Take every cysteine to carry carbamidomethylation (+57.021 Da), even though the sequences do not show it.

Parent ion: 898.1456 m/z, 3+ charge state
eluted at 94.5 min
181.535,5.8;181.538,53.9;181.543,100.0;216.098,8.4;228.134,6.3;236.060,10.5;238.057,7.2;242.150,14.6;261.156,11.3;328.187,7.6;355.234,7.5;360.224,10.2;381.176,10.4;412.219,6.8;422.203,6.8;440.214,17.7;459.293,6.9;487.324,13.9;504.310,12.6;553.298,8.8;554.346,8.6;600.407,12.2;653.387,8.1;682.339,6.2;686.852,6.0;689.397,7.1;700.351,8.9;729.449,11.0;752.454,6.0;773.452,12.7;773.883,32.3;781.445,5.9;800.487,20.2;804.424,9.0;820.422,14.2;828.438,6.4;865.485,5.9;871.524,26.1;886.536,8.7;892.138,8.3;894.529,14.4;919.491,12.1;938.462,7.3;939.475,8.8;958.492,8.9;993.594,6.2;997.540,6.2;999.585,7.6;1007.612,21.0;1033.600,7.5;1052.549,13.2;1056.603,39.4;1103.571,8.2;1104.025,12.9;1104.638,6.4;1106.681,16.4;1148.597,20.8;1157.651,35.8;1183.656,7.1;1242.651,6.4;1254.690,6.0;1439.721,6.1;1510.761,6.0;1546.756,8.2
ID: IQLPVETLLVQYQDPAAVSFVTNF
Est. probability: 90%
Could also be: none found
Formula: C126H194N28O37
Theoretical neutral mass: 2691.4160 Da
Mass error: -0.4 ppm
Intensity explained: 14%
From protein: Proteasome adapter and scaffold protein ECM29 (ECPAS, Q5VYK3)
Location: 75-98
Taxon: Homo sapiens
Neutral mass: 2691.415 Da
Specificity: one end was not made by the enzyme
Explained peaks:
181.535,5.8 "n/a";181.538,53.9 "n/a";181.543,100.0 "n/a";216.098,8.4 "n/a";228.134,6.3 "n/a";236.060,10.5 "n/a";238.057,7.2 "n/a";242.150,14.6 "b(2)";261.156,11.3 "n/a";328.187,7.6 "n/a";355.234,7.5 "b(3)";360.224,10.2 "n/a";381.176,10.4 "y(3)";412.219,6.8 "n/a";422.203,6.8 "n/a";440.214,17.7 "n/a";459.293,6.9 "n/a";487.324,13.9 "n/a";504.310,12.6 "n/a";553.298,8.8 "n/a";554.346,8.6 "n/a";600.407,12.2 "n/a";653.387,8.1 "n/a";682.339,6.2 "n/a";686.852,6.0 "n/a";689.397,7.1 "n/a";700.351,8.9 "n/a";729.449,11.0 "n/a";752.454,6.0 "n/a";773.452,12.7 "n/a";773.883,32.3 "n/a";781.445,5.9 "b(7)";800.487,20.2 "n/a";804.424,9.0 "n/a";820.422,14.2 "n/a";828.438,6.4 "n/a";865.485,5.9 "n/a";871.524,26.1 "n/a";886.536,8.7 "n/a";892.138,8.3 "parent-H2O+++";894.529,14.4 "b(8)";919.491,12.1 "n/a";938.462,7.3 "y(9)-NH3";939.475,8.8 "n/a";958.492,8.9 "n/a";993.594,6.2 "n/a";997.540,6.2 "n/a";999.585,7.6 "n/a";1007.612,21.0 "b(9)";1033.600,7.5 "n/a";1052.549,13.2 "y(10)";1056.603,39.4 "n/a";1103.571,8.2 "n/a";1104.025,12.9 "n/a";1104.638,6.4 "n/a";1106.681,16.4 "b(10)";1148.597,20.8 "n/a";1157.651,35.8 "n/a";1183.656,7.1 "n/a";1242.651,6.4 "n/a";1254.690,6.0 "n/a";1439.721,6.1 "n/a";1510.761,6.0 "n/a";1546.756,8.2 "n/a"

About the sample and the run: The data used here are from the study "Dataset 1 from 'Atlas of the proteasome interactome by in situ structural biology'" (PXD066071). Organism: Homo sapiens. Experimental condition: treatment: in situ SDA crosslinking with UV; fraction: SEC fraction 5. The enzyme used for digestion was trypsin. Acquisition was done on Orbitrap Eclipse.